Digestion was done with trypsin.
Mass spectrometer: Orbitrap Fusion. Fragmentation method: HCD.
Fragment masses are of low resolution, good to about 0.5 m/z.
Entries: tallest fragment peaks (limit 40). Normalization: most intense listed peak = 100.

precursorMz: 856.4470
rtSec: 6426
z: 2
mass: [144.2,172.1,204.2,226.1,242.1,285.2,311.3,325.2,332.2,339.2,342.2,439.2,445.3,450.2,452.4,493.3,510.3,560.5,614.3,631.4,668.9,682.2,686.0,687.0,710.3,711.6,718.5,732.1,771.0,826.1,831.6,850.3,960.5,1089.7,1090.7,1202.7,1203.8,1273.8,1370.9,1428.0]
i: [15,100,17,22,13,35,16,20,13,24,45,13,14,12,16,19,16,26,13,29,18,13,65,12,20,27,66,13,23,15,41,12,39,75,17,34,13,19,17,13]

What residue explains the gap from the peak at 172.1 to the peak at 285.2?
Observed difference: 113.1. Matching residue: leucine or isoleucine (L/I). Residue mass: 113.1.

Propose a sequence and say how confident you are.
* [Carbamyl]-QIGPALEEISADLQGK 0.90

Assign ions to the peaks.
| m/z | ion |
|---|---|
| 144.2 | a1 |
| 172.1 | b1 |
| 204.2 | y2 |
| 285.2 | b2 |
| 325.2 | b3-NH3 |
| 332.2 | y3 |
| 342.2 | b3 |
| 439.2 | b4 |
| 445.3 | y4 |
| 493.3 | b5-NH3 |
| 510.3 | b5 |
| 560.5 | y5 |
| 614.3 | y6-NH3 |
| 631.4 | y6 |
| 686.0 | y13++ |
| 718.5 | y7 |
| 771.0 | y15++ |
| 831.6 | y8 |
| 960.5 | y9 |
| 1089.7 | y10 |
| 1090.7 | y10 iso1 |
| 1202.7 | y11 |
| 1203.8 | y11 iso1 |
| 1273.8 | y12 |
| 1370.9 | y13 |

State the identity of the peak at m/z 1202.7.
The ion observed at m/z 1202.7 is y11. It represents the last 11 residues (LEEISADLQGK), charge 1+.

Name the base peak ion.
m/z 172.1 represents b1, namely the first residue (Q), charge 1+.